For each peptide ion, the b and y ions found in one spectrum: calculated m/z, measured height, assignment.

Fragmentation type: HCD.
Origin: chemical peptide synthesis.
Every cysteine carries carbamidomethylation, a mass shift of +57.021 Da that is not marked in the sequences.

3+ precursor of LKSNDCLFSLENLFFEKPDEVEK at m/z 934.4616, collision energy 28
(716.35 100%) = y6
(1280.60 81%) = y21^2
(1120.55 69%) = y9
(242.19 54%) = b2
(1267.62 54%) = y10
(844.44 35%) = y7
(558.29 31%) = b5
(973.48 31%) = y8
(985.99 31%) = y16^2
(1122.55 31%) = y18^2
(634.31 27%) = y10^2
(147.11 23%) = y1
(276.16 23%) = y2
(711.34 23%) = b12^2
(912.46 23%) = y15^2
(978.47 23%) = b8
(504.27 19%) = y4
(560.78 19%) = y9^2
(767.88 19%) = b13^2
(831.40 19%) = b7
(747.88 15%) = y12^2
(329.22 12%) = b3
(375.22 12%) = y3
(812.40 12%) = y13^2
(979.47 12%) = b16^2
(1042.53 12%) = y17^2
(1065.50 12%) = b9
(1178.59 12%) = b10
(1237.08 12%) = y20^2
(1307.63 12%) = b11
(1380.70 12%) = y11
(1421.67 12%) = b12
(443.26 8%) = b4
(654.32 8%) = b11^2
(690.86 8%) = y11^2
(718.32 8%) = b6
(868.94 8%) = y14^2
(1043.52 8%) = b17^2
(1149.56 8%) = b19^2
(1180.06 8%) = y19^2
(1328.14 8%) = b22^2
(1494.75 8%) = y12
(1534.76 8%) = b13
(1623.79 8%) = y13
(422.72 4%) = y7^2
(841.42 4%) = b14^2
(1214.08 4%) = b20^2
(1263.61 4%) = b21^2
(1681.83 4%) = b14
(1823.91 4%) = y15

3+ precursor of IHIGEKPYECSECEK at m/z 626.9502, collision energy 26
(814.85 100%) = y13^2
(251.15 53%) = b2
(758.31 46%) = y12^2
(1201.45 18%) = y9
(364.23 16%) = b3
(665.28 6%) = y10^2
(812.29 6%) = y6
(601.23 4%) = y9^2
(941.33 4%) = y7
(147.11 3%) = y1
(534.28 3%) = b9^2
(652.26 3%) = y5
(883.38 3%) = y14^2
(436.19 1%) = y3
(469.76 1%) = b8^2
(729.80 1%) = y11^2
(1104.40 1%) = y8

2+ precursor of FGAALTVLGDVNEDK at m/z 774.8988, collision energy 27
(1089.54 100%) = y10
(776.34 84%) = y7
(889.43 80%) = y8
(988.49 51%) = y9
(1202.63 34%) = y11
(276.13 31%) = b3
(347.17 30%) = b4
(460.26 20%) = b5
(205.10 14%) = b2
(660.37 14%) = b7
(1273.66 14%) = y12
(719.32 12%) = y6
(505.23 11%) = y4
(561.30 8%) = b6
(262.14 5%) = y2
(773.46 5%) = b8
(147.11 4%) = y1
(391.18 3%) = y3
(1401.72 3%) = y14
(601.82 1%) = y11^2
(945.50 1%) = b10
(1344.70 1%) = y13

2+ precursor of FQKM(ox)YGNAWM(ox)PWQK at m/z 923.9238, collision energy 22
(558.30 100%) = y4
(786.36 100%) = y12^2
(1289.54 50%) = b10
(891.42 25%) = y6

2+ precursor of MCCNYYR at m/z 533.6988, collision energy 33
(775.32 100%) = y5
(935.35 63%) = y6
(615.29 29%) = y4
(468.18 22%) = y6^2
(292.08 16%) = b2
(175.12 15%) = y1
(338.18 13%) = y2
(501.25 13%) = y3
(388.16 2%) = y5^2
(452.11 2%) = b3

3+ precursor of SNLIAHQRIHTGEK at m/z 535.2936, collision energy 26
(645.36 100%) = y11^2
(588.82 85%) = y10^2
(701.90 85%) = y12^2
(202.08 53%) = b2
(315.17 26%) = b3
(764.40 26%) = b7
(553.30 24%) = y9^2
(636.35 9%) = b6
(729.38 9%) = b13^2
(147.11 6%) = y1
(428.25 6%) = b4
(484.77 6%) = y8^2
(758.92 6%) = y13^2
(434.22 3%) = y4

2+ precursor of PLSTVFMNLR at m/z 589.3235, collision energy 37
(967.50 100%) = y8
(680.35 37%) = y5
(1080.59 29%) = y9
(211.14 27%) = b2
(880.47 21%) = y7
(779.42 20%) = y6
(175.12 14%) = y1
(533.29 11%) = y4
(298.18 10%) = b3
(402.25 4%) = y3
(288.20 3%) = y2
(399.22 3%) = b4

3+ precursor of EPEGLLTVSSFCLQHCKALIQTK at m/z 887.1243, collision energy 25
(1011.02 100%) = y17^2
(1067.56 88%) = y18^2
(910.96 59%) = y15^2
(960.50 43%) = y16^2
(867.44 18%) = y14^2
(1152.61 9%) = y20^2
(823.93 7%) = y13^2
(376.22 5%) = y3
(526.25 5%) = b5
(639.33 5%) = b6
(750.39 5%) = y12^2
(1124.10 5%) = y19^2
(1217.14 5%) = y21^2
(147.11 4%) = y1
(248.16 4%) = y2
(489.30 4%) = y4
(549.81 4%) = y9^2
(1098.61 4%) = y9
(227.10 2%) = b2
(602.39 2%) = y5
(740.38 2%) = b7

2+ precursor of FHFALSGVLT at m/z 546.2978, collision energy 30
(859.45 100%) = b8
(760.38 46%) = b7
(233.15 41%) = y2
(120.07 37%) = y1
(285.13 25%) = b2
(616.32 16%) = b5
(432.20 14%) = b3
(503.24 11%) = b4
(972.53 9%) = b9
(703.36 8%) = b6
(430.23 4%) = b8^2
(380.69 3%) = b7^2

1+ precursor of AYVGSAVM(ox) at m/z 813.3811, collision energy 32
(166.05 100%) = y1
(265.12 91%) = y2
(235.11 46%) = b2
(549.27 30%) = b6
(336.16 20%) = y3
(334.18 16%) = b3
(579.28 15%) = y6
(478.23 13%) = b5
(480.21 13%) = y5
(423.19 11%) = y4
(648.34 11%) = b7
(391.20 9%) = b4

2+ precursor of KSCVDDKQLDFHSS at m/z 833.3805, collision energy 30
(833.38 100%) = y7
(737.34 24%) = b12^2
(780.86 12%) = b13^2
(330.14 10%) = y3
(477.21 8%) = y4
(705.29 8%) = b6
(769.33 7%) = y13^2
(1189.55 7%) = b10
(590.26 5%) = b5
(961.47 5%) = y8
(725.82 4%) = y12^2
(1191.53 4%) = y10
(592.24 3%) = y5
(1076.50 3%) = y9
(1336.62 3%) = b11
(475.23 2%) = b4
(1074.52 2%) = b9
(216.13 1%) = b2
(376.16 1%) = b3
(1290.60 1%) = y11

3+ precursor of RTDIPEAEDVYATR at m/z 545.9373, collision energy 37
(486.27 100%) = b4
(510.27 90%) = y4
(373.18 83%) = b3
(712.36 71%) = b6
(724.36 47%) = y6
(609.34 40%) = y5
(1027.47 38%) = b9
(347.20 35%) = y3
(783.40 23%) = b7
(175.12 22%) = y1
(853.41 20%) = y7
(924.44 19%) = y8
(276.17 12%) = y2
(292.16 8%) = b5^2
(912.44 5%) = b8
(1053.48 5%) = y9
(356.68 3%) = b6^2
(1126.54 3%) = b10
(255.64 2%) = y4^2
(258.16 2%) = b2
(583.32 2%) = b5
(392.20 1%) = b7^2

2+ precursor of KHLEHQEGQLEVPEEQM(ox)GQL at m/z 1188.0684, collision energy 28
(947.41 100%) = y8
(1428.72 35%) = b12
(1329.65 14%) = b11
(1122.52 13%) = b19^2
(1046.48 12%) = y9
(902.45 9%) = b7
(1087.53 9%) = b9
(1200.61 9%) = b10
(592.28 8%) = y5
(645.35 7%) = b5
(773.41 7%) = b6
(1029.98 7%) = b17^2
(464.22 6%) = y4
(956.46 5%) = b16^2
(508.29 4%) = b4
(721.32 4%) = y6
(1058.49 4%) = b18^2
(266.16 3%) = b2
(959.47 3%) = b8
(379.25 2%) = b3
(714.87 2%) = b12^2
(892.43 2%) = b15^2
(1124.02 2%) = y19^2
(1175.52 2%) = y10
(260.16 1%) = y2
(665.33 1%) = b11^2
(1288.61 1%) = y11